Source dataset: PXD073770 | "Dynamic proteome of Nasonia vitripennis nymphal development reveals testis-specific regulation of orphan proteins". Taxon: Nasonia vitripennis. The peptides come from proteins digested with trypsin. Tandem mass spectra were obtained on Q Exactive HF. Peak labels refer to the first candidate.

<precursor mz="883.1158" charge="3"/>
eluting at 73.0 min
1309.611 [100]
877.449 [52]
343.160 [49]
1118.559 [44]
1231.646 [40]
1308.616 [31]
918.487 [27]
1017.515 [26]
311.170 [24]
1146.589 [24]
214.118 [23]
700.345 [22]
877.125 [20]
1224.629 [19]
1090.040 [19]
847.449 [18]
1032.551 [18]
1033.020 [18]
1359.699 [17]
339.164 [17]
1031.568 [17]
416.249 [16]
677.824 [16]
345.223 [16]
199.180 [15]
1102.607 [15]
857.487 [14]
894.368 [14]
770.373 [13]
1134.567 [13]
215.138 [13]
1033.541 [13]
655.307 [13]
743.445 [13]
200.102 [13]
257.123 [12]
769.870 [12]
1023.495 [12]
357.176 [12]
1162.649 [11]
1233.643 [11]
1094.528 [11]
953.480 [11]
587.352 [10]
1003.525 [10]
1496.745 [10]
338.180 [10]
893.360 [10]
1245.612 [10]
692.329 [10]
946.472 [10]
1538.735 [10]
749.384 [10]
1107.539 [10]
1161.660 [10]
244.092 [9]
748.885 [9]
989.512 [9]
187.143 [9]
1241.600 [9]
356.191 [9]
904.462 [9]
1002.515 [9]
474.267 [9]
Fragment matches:
y3 345.223
y4 474.267
y5 587.352
y7 743.445
y8 857.487
y9 1017.515
y10 1118.559
y11 1231.646
y12 1359.699
y13 1496.745
y13^2 748.885
y19^2 1090.040
y20^2 1146.589
y22^2 1224.629
b2 200.102
b3 257.123
b4 356.191
b4-H2O 338.180
b4-NH3 339.164
b9-NH3 904.462
b10-NH3 1003.525
b11-NH3 1134.567
b13-NH3^2 700.345
precursor-H2O^3 877.125
precursor-NH3^3 877.449
internal-LT-CO 187.143
internal-LT 215.138
y13^2 iso1 749.384
Likeliest peptide: QAGVIDSHLVMHQLTC(+57.02)NGVLEGIR, confident, 99%
PTMs: carbamidomethylation on C16; Formula: C112H187N35O35S2; Calculated monoisotopic mass: 2646.3370 Da; Precursor mass error: -4.3 ppm; Backbone bonds with an ion: 14 of 23; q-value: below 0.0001; Stretches of unproven order: Q1-A2, D6-M11, G18-V19, G22-R24